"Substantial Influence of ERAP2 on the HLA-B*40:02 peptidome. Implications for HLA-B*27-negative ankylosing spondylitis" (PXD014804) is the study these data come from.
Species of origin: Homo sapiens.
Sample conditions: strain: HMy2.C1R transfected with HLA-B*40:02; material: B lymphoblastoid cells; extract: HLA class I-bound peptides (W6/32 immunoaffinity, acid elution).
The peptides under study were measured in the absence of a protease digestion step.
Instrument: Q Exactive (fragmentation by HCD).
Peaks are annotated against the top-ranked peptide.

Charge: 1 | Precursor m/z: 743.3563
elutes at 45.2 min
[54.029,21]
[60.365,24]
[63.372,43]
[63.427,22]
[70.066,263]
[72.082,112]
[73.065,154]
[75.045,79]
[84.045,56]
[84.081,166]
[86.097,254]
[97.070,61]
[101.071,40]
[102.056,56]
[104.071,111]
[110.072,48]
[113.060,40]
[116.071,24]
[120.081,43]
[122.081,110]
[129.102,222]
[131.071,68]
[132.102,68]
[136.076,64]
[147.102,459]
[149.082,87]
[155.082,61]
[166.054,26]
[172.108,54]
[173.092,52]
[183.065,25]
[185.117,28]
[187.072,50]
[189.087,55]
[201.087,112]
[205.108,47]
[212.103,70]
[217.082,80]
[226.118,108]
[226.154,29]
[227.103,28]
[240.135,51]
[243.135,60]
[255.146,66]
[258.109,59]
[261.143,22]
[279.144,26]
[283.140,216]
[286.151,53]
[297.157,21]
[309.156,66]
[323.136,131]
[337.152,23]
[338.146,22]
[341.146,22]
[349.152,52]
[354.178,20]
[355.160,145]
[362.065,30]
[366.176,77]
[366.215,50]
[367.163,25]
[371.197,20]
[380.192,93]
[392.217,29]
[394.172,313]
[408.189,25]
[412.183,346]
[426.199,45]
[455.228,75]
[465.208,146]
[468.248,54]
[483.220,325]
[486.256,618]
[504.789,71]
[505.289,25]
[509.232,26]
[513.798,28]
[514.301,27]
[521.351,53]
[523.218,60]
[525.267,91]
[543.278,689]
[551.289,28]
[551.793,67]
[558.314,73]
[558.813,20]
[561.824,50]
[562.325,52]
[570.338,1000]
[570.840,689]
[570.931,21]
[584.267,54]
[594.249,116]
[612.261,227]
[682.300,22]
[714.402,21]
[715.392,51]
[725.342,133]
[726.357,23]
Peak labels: 70.066 -> immonium P, 84.045 -> immonium E-H2O, 86.097 -> immonium L/I, 102.056 -> immonium E, 132.102 -> y_1, 173.092 -> a_2, 201.087 -> b_2, 212.103 -> int. GPG, 226.118 -> int. PGA, 243.135 -> y_2-H2O, 258.109 -> b_3, 261.143 -> y_2, 283.140 -> int. GPGA, 337.152 -> b_4-H2O, 341.146 -> int. EGPG, 355.160 -> b_4, 371.197 -> y_4-H2O, 394.172 -> b_5-H2O, 412.183 -> b_5, 455.228 -> a_6, 465.208 -> b_6-H2O, 468.248 -> y_5-H2O, 483.220 -> b_6, 486.256 -> y_5, 525.267 -> y_6-H2O, 543.278 -> y_6, 584.267 -> a_7, 594.249 -> b_7-H2O, 612.261 -> b_7, 725.342 -> precursor-H2O
Putative IDs:
1. AEGPGAEL (0.99)
Chemical formula: C31H50N8O13 | Theoretical neutral mass: 742.3497 Da | Bonds covered: 6 of 7 | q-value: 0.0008 | From protein: Phosphoinositide 3-kinase regulatory subunit 6 (PIK3R6, Q5UE93) | Organism: Homo sapiens | Neutral mass: 742.349 Da | Order taken from the database: A1-E2